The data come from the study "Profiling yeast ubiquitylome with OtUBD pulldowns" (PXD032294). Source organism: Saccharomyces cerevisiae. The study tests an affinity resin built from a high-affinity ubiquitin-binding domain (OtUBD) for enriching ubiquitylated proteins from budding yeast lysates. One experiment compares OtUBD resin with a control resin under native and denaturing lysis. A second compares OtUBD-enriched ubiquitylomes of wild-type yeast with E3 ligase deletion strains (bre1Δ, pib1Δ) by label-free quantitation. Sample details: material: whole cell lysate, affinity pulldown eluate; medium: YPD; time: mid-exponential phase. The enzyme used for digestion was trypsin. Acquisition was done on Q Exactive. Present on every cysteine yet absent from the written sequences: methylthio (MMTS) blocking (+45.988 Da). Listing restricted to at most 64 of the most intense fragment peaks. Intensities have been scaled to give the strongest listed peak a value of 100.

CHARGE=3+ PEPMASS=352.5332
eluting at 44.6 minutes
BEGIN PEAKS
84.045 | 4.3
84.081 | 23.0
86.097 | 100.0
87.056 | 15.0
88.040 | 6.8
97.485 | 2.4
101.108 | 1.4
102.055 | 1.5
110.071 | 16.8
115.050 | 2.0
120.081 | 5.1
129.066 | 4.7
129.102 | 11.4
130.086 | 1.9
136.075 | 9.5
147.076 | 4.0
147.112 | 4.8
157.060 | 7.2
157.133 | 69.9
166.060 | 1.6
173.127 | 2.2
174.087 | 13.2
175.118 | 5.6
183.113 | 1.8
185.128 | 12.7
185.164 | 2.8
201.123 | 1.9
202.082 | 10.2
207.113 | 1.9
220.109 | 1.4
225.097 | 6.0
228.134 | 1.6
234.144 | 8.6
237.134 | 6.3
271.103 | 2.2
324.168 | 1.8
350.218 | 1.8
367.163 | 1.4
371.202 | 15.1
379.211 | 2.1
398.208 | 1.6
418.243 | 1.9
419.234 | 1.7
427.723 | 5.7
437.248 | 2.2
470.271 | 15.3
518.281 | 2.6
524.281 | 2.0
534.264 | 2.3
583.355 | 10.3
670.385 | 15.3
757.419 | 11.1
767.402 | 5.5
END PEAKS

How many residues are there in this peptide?
Length: 10 residues.

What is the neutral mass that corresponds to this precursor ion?
Mass (neutral) 1054.578 Da, computed as (m/z − 1.00728) × 3.

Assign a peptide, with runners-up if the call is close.
ALNSSLVHSK (firm)

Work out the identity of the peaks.
- 86.10: imm L/I
- 157.13: a2
- 84.08: imm K-NH3
- 110.07: imm H
- 470.27: y4
- 670.39: y6
- 371.20: y3
- 87.06: imm N
- 174.09: NS-CO internal
- 185.13: b2
- 129.10: y1-H2O
- 757.42: y7
- 583.36: y5
- 202.08: NS internal
- 234.14: y2
- 237.13: VH internal
- 225.10: HS internal
- 427.72: y8-NH3 2+
- 147.11: y1
- 173.13: SL-CO internal
- 437.25: SLVH internal
- 379.21: y7 2+
- 130.09: y1-NH3
- 201.12: SL internal
- 324.17: VHS internal
- 183.11: SL-H2O internal
- 350.22: LVH internal
- 228.13: LN internal
- 101.11: imm K

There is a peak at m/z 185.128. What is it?
m/z 185.128 is assigned as b2, that is, the first 2 residues (AL), charge 1+.

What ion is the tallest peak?
The ion imm L/I accounts for m/z 86.097: the immonium ion of leucine or isoleucine.

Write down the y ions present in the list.
y1, y2, y3, y4, y5, y6 and y7.